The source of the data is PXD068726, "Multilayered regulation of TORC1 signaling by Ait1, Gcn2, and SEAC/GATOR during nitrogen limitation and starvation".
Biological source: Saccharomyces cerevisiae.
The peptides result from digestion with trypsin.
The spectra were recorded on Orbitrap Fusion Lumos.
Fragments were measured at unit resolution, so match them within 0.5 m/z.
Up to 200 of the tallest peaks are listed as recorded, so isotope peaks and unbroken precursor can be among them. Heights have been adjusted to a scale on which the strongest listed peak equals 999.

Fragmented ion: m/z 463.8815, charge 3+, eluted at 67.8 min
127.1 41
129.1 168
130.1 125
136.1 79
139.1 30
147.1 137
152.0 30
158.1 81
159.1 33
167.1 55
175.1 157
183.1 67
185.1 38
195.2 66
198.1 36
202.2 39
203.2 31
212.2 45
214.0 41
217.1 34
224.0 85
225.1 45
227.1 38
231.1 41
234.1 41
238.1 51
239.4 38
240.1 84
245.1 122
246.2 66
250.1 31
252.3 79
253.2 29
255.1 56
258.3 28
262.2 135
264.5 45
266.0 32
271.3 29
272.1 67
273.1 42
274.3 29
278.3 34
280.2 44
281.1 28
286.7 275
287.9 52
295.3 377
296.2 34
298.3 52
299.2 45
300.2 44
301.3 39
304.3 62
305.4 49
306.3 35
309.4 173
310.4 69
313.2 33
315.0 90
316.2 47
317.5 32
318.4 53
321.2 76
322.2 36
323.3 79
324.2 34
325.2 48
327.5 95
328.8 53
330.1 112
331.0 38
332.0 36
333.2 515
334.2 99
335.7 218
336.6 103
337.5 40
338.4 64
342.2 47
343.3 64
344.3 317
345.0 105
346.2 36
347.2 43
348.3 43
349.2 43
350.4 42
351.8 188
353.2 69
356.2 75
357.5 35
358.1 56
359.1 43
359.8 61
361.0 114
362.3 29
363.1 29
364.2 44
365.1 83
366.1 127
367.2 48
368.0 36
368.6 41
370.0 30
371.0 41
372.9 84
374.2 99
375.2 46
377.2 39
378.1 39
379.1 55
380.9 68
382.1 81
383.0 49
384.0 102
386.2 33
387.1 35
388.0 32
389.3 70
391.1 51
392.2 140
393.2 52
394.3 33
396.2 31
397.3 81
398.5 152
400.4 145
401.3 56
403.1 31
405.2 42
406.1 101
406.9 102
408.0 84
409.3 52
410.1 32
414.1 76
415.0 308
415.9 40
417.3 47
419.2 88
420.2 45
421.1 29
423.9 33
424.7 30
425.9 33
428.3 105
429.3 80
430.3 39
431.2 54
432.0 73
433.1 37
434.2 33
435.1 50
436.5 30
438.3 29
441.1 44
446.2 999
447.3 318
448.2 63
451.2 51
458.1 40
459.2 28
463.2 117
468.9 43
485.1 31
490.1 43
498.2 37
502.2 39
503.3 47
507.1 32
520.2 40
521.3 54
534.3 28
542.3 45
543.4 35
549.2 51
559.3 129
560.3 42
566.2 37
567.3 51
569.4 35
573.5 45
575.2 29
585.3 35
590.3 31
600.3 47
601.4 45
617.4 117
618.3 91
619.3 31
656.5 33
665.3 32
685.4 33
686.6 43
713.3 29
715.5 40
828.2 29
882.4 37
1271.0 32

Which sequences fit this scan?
{"EKT(ph)QS(ph)PILASR": "99%"}

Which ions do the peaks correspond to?
ion	m/z
y1-NH3+	158.1
y1+	175.1
b2-H2O+	240.1
y2-NH3+	245.1
y2+	262.2
y3+	333.2
y10-H2O+++	415.0
y4-H2O+	428.3
y4+	446.2
y4+ isotope	447.3
y5+	559.3
y5+ isotope	560.3
y6+	656.5

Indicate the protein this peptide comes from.
Protein HOS4 (HOS4, P40480), residues 686 to 696.

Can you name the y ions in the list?
y1, y2, y3, y4, y5 and y6.